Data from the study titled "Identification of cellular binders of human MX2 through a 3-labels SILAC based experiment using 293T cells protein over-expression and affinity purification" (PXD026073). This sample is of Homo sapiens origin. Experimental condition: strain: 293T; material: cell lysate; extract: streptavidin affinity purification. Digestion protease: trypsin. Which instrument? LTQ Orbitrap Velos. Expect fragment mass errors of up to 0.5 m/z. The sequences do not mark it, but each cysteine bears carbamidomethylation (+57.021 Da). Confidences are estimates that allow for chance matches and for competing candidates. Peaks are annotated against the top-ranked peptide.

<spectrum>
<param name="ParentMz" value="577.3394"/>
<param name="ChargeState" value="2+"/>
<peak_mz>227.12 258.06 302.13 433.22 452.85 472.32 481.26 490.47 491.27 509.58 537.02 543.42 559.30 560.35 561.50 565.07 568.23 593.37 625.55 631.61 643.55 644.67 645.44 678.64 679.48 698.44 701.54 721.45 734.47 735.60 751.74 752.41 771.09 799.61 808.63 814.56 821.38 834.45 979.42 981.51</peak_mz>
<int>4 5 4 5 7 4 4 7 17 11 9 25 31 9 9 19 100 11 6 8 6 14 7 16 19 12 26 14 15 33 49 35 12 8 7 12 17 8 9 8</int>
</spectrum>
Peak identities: 593.37 -> y5; 721.45 -> y6; 834.45 -> y7; 981.51 -> y8; 491.27 -> y8²⁺; 433.22 -> b4; 561.50 -> b5; 302.13 -> b3-H2O; 543.42 -> b5-H2O; 568.23 -> prec-H2O²⁺
Top candidate: ATFLQTDLLK[Label:2H(4)] (tentative)
Observed mass: 1152.664 Da